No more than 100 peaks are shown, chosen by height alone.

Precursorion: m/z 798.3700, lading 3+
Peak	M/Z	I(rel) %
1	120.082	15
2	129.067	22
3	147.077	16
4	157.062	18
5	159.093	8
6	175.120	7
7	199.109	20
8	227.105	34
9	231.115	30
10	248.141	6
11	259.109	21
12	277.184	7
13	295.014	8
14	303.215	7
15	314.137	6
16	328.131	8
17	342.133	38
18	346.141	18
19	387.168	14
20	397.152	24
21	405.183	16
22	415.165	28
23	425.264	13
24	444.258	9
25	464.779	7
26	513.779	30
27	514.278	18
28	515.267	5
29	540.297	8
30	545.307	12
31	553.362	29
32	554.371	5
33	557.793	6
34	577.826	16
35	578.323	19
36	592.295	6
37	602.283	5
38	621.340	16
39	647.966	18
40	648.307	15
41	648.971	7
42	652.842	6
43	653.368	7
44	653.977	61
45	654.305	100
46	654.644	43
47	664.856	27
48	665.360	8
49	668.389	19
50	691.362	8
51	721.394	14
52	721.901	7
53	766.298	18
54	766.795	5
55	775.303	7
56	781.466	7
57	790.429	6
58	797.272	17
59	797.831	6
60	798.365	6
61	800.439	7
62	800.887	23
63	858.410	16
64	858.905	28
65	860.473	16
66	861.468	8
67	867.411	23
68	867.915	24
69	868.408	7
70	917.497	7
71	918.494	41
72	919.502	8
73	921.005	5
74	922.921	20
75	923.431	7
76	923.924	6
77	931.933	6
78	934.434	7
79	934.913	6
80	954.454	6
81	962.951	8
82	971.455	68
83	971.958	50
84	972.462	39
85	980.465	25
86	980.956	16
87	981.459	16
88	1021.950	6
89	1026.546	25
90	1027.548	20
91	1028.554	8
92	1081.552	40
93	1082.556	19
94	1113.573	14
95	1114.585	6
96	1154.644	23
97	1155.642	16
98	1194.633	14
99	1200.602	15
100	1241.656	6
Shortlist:
1. QFSSPEDC[Carbamidomethyl]LSSPEFLDHIRK picked at isotope +1 - low, 55%
2. Q[Deamidated]FSSPEDC[Carbamidomethyl]LSSPEFLDHIRK - very low, 30%
Observed mass: 2392.088 Da (M+1 peak)
Ion assignments under the best match:
120.082 → imm(F)
248.141 → a2
259.109 → b2-NH3
277.184 → y4++
303.215 → y2
314.137 → SPE internal
342.133 → PED internal
346.141 → b3-NH3
464.779 → y7++
553.362 → y4
577.826 → y9++
578.323 → y9++ iso1
602.283 → PEFLD internal
621.340 → y10++
664.856 → y11++
665.360 → y11++ iso1
668.389 → y5
721.394 → y12++
721.901 → y12++ iso1
781.466 → y6
858.905 → y14++
962.951 → y16-H2O++
1154.644 → y9
1155.642 → y9 iso1
1241.656 → y10
Another precursor seems to contribute: WSQLYGAVVQAMSR/2 at m/z 798.41, with y1 175.120, b4 515.267, y5 592.295, y6 691.362, y7 790.429, y8 861.468, y9 918.494, y10 1081.552, y11 1194.633

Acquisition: The sample is from Homo sapiens. Proteins were cut into peptides with trypsin. Fragmentation was carried out by HCD.